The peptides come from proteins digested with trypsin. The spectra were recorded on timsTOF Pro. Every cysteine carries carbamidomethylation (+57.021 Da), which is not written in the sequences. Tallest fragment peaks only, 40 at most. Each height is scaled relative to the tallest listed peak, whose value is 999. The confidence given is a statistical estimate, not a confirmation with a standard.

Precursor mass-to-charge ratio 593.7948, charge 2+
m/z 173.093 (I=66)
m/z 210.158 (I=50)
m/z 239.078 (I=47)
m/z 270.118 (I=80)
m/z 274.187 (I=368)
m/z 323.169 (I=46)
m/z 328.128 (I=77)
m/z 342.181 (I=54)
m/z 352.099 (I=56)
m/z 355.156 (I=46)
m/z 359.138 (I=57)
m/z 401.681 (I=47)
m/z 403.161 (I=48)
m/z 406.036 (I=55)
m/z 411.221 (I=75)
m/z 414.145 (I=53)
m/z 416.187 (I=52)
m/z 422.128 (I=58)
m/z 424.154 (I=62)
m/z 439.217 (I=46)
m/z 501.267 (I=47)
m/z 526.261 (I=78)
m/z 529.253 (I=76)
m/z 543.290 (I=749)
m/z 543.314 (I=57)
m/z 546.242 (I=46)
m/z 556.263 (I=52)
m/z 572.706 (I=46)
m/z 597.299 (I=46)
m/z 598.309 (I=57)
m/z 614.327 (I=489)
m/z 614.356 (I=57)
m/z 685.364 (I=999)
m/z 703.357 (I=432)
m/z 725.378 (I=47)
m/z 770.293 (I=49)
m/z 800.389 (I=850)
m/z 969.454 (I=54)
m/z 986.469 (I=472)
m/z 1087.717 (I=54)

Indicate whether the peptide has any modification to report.
The answer is no.

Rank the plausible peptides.
VTWDAAPGDVR (0.99)

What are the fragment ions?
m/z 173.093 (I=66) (n/a)
m/z 210.158 (I=50) (n/a)
m/z 239.078 (I=47) (n/a)
m/z 270.118 (I=80) (n/a)
m/z 274.187 (I=368) (y2)
m/z 323.169 (I=46) (n/a)
m/z 328.128 (I=77) (n/a)
m/z 342.181 (I=54) (n/a)
m/z 352.099 (I=56) (n/a)
m/z 355.156 (I=46) (n/a)
m/z 359.138 (I=57) (n/a)
m/z 401.681 (I=47) (n/a)
m/z 403.161 (I=48) (int TWD)
m/z 406.036 (I=55) (n/a)
m/z 411.221 (I=75) (n/a)
m/z 414.145 (I=53) (n/a)
m/z 416.187 (I=52) (n/a)
m/z 422.128 (I=58) (n/a)
m/z 424.154 (I=62) (n/a)
m/z 439.217 (I=46) (n/a)
m/z 501.267 (I=47) (n/a)
m/z 526.261 (I=78) (y5-NH3)
m/z 529.253 (I=76) (n/a)
m/z 543.290 (I=749) (y5)
m/z 543.314 (I=57) (n/a)
m/z 546.242 (I=46) (n/a)
m/z 556.263 (I=52) (n/a)
m/z 572.706 (I=46) (n/a)
m/z 597.299 (I=46) (y6-NH3)
m/z 598.309 (I=57) (n/a)
m/z 614.327 (I=489) (y6)
m/z 614.356 (I=57) (n/a)
m/z 685.364 (I=999) (y7)
m/z 703.357 (I=432) (n/a)
m/z 725.378 (I=47) (n/a)
m/z 770.293 (I=49) (n/a)
m/z 800.389 (I=850) (y8)
m/z 969.454 (I=54) (n/a)
m/z 986.469 (I=472) (y9)
m/z 1087.717 (I=54) (n/a)

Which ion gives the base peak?
m/z: 685.364 | Ion: y7 | Description: the last 7 residues (AAPGDVR), charge 1+

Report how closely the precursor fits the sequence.
Referenced to the computed m/z of 593.7962, the error is -2.3 ppm.

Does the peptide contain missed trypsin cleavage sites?
No missed sites.

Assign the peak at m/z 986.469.
The ion at m/z 986.469 is y9, corresponding to the last 9 residues (WDAAPGDVR), charge 1+.